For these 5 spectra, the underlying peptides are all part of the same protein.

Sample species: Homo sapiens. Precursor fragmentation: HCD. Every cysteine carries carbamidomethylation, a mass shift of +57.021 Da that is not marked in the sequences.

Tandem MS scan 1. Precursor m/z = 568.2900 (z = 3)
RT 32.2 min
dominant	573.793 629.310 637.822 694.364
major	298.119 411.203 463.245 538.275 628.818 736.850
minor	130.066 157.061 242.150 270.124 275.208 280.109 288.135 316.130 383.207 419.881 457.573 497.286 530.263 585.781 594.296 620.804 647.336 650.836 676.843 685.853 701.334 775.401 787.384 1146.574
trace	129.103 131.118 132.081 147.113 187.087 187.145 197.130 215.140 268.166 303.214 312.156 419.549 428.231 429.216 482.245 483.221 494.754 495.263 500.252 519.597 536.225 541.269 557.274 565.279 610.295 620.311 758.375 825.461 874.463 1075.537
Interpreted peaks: 147.113 = y1; 275.208 = y2; 647.336 = y5; 775.401 = y6; 874.463 = y7; 494.754 = y8²⁺; 1075.537 = y9; 538.275 = y9²⁺; 1146.574 = y10; 573.793 = y10²⁺; 637.822 = y11²⁺; 694.364 = y12²⁺; 463.245 = y12³⁺; 316.130 = b2; 429.216 = b3; 557.274 = b4; 129.103 = y1-H2O; 758.375 = y6-NH3; 565.279 = y10-NH3²⁺; 628.818 = y11-H2O²⁺; 629.310 = y11-NH3²⁺; 685.853 = y12-NH3²⁺; 298.119 = b2-H2O; 411.203 = b3-H2O; 610.295 = b5-H2O; 288.135 = a2; 242.150 = IQ internal; 428.231 = WIQ internal
Interpretation: EWIQASNVQEQDKK
Probability correct: 90%

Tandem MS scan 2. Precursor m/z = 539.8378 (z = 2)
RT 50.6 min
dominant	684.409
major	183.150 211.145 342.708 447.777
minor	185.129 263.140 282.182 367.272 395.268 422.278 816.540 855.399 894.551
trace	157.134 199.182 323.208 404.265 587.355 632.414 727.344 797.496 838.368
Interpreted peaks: 263.140 = y2; 587.355 = y5; 684.409 = y6; 342.708 = y6²⁺; 797.496 = y7; 894.551 = y8; 447.777 = y8²⁺; 185.129 = b2; 282.182 = b3; 395.268 = b4; 816.540 = b8; 157.134 = a2; 367.272 = a4; 183.150 = PI-CO internal; 211.145 = PI internal; 323.208 = PPK internal; 422.278 = PPKV internal; 632.414 = PIPPKV internal
Interpretation: LAPIPPKVPF
Probability correct: 99%

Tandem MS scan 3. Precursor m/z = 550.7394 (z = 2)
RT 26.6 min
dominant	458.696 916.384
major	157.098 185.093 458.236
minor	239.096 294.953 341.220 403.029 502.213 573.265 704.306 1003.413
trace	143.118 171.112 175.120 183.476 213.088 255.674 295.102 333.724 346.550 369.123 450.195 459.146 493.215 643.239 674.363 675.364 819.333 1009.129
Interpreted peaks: 175.120 = y1; 458.236 = y4; 573.265 = y5; 704.306 = y6; 819.333 = y7; 916.384 = y8; 458.696 = y8²⁺; 1003.413 = y9; 502.213 = y9²⁺; 185.093 = b2; 643.239 = b6; 157.098 = a2; 213.088 = PD internal
Interpretation: PSPDMDPADR
Probability correct: 99%

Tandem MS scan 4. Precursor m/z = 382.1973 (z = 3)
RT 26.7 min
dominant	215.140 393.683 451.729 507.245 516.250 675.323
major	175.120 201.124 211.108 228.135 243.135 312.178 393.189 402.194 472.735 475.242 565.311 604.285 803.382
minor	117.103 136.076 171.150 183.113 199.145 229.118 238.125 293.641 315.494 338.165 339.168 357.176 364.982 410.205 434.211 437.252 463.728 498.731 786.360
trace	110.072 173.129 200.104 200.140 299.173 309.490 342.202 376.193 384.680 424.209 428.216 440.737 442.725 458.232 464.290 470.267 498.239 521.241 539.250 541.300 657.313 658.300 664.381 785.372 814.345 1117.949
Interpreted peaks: 175.120 = y1; 312.178 = y2; 475.242 = y3; 238.125 = y3²⁺; 604.285 = y4; 675.323 = y5; 338.165 = y5²⁺; 803.382 = y6; 402.194 = y6²⁺; 451.729 = y7²⁺; 516.250 = y8²⁺; 243.135 = b2; 342.202 = b3; 470.267 = b4; 541.300 = b5; 293.641 = y4-H2O²⁺; 657.313 = y5-H2O; 658.300 = y5-NH3; 785.372 = y6-H2O; 786.360 = y6-NH3; 393.189 = y6-H2O²⁺; 393.683 = y6-NH3²⁺; 442.725 = y7-H2O²⁺; 507.245 = y8-H2O²⁺; 215.140 = a2; 376.193 = precursor-H2O³⁺; 200.104 = QA internal; 200.140 = VQ-CO internal; 201.124 = EV-CO internal; 211.108 = EV-H2O internal; 228.135 = VQ internal; 229.118 = EV internal; 299.173 = VQA internal; 339.168 = EVQ-H2O internal; 357.176 = EVQ internal; 428.216 = EVQA internal; 110.072 = H immonium; 136.076 = Y immonium
Interpretation: IEVQAEYHR
Probability correct: 99%

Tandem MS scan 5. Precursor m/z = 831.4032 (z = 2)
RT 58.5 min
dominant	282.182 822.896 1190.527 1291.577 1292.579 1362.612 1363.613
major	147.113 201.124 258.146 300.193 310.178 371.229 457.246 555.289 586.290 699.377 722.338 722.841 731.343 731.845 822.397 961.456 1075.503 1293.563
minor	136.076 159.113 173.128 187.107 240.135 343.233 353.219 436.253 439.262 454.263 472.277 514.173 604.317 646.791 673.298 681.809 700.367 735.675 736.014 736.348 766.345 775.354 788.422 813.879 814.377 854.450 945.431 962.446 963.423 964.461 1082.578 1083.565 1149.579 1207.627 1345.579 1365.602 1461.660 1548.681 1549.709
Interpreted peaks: 147.113 = y1; 310.178 = y2; 457.246 = y3; 586.290 = y4; 699.377 = y5; 961.456 = y7; 1075.503 = y8; 1190.527 = y9; 1291.577 = y10; 1362.612 = y11; 681.809 = y11²⁺; 731.343 = y12²⁺; 201.124 = b2; 300.193 = b3; 371.229 = b4; 472.277 = b5; 963.423 = b9; 1345.579 = y11-NH3; 673.298 = y11-NH3²⁺; 722.338 = y12-H2O²⁺; 766.345 = y13-NH3²⁺; 282.182 = b3-H2O; 353.219 = b4-H2O; 454.263 = b5-H2O; 814.377 = b8-H2O; 173.128 = a2; 343.233 = a4; 822.397 = precursor-H2O²⁺; 822.896 = precursor-NH3²⁺; 159.113 = SV-CO internal; 187.107 = SV internal; 240.135 = SVA-H2O internal; 258.146 = SVA internal; 136.076 = Y immonium; 731.845 = y12²⁺ iso1; 1292.579 = y10 iso1; 1363.613 = y11 iso1
Interpretation: LSVATDNMMLEFYK
Probability correct: 99%

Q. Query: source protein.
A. Rho GTPase-activating protein 44 (ARHGAP44, Q17R89).

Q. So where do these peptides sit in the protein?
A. IEVQAEYHR (219-227), EWIQASNVQEQDKK (346-359), PSPDMDPADR (473-482), LSVATDNMMLEFYK (492-505), LAPIPPKVPF (651-660).

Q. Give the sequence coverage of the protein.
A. The sequence coverage is 57 of 818 residues, equal to 7%.